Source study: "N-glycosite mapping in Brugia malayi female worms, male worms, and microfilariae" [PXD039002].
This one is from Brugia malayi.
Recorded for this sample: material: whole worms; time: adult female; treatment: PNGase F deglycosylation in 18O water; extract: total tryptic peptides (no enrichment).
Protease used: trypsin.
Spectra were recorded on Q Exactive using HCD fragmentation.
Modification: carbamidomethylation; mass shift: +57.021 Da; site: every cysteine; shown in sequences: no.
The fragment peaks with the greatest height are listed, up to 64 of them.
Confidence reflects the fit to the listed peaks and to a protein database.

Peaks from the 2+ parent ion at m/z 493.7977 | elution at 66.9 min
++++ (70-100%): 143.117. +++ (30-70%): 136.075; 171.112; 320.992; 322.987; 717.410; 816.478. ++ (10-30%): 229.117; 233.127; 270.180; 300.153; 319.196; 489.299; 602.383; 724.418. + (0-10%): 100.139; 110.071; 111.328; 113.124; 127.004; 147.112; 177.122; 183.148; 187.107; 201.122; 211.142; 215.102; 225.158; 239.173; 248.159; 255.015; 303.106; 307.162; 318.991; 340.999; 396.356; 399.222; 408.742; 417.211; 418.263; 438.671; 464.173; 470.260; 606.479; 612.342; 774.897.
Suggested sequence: GLVDLAVATK
Reliability: almost certain, 99%
Modifications: none | Molecular formula: C44H79N11O14 | Calculated mass: 985.5808 Da | Mass error: +0.1 ppm | Bonds covered: 8 of 9 | Observed mass: 985.581 Da | Termini: one end was not made by the enzyme
Assignments: 147.112 [y1], 248.159 [y2], 319.196 [y3], 418.263 [y4], 489.299 [y5], 602.383 [y6], 717.410 [y7], 816.478 [y8], 408.742 [y8²⁺], 171.112 [b2], 270.180 [b3], 143.117 [a2], 187.107 [internal VD-CO], 201.122 [internal DL-CO], 215.102 [internal VD], 229.117 [internal DL], 300.153 [internal DLA], 399.222 [internal VDLA]